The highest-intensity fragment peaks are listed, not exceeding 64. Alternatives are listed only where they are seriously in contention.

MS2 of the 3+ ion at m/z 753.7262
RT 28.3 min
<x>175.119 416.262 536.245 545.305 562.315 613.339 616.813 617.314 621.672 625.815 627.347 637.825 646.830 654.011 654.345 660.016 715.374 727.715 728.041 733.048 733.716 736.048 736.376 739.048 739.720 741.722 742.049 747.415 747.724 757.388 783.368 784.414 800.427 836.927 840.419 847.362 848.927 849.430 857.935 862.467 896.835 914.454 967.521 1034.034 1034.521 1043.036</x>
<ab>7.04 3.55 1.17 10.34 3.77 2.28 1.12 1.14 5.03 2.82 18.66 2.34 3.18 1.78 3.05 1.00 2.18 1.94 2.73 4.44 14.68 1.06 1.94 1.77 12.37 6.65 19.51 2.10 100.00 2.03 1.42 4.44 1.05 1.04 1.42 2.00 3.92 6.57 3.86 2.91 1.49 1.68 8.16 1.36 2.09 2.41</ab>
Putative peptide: YTDRRPFAERPLPDEAVAR - secure
Molecular formula: C99H155N31O30
Share of listed intensity explained: 66%
Bond coverage: 10 of 18
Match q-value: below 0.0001
Source protein: Nitroreductase domain-containing protein (FRAAL1586, Q0RQD4)
Observed mass: 2258.157 Da
Stretches of unproven order: Y1-D3, P6-E9, P11-L12, A16-A18
Fragment matches: 175.119 -> y1; 416.262 -> y4; 545.305 -> y5; 757.388 -> y7; 967.521 -> y9; 562.315 -> y10 2+; 784.414 -> y14 2+; 862.467 -> y15 2+; 627.347 -> y16 3+; 536.245 -> b4; 646.830 -> b10 2+; 800.427 -> b13 2+; 857.935 -> b14 2+; 1043.036 -> b18 2+; 637.825 -> b10-H2O 2+; 848.927 -> b14-H2O 2+; 849.430 -> b14-NH3 2+; 1034.034 -> b18-H2O 2+; 1034.521 -> b18-NH3 2+; 747.724 -> prec-H2O 3+

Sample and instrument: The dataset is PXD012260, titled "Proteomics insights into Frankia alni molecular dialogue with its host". In terms of species, the sample is from Frankia alni ACN14a. Experimental condition: strain: ACN14a. The peptides come from proteins digested with trypsin. The experiment used Q Exactive as its mass spectrometer.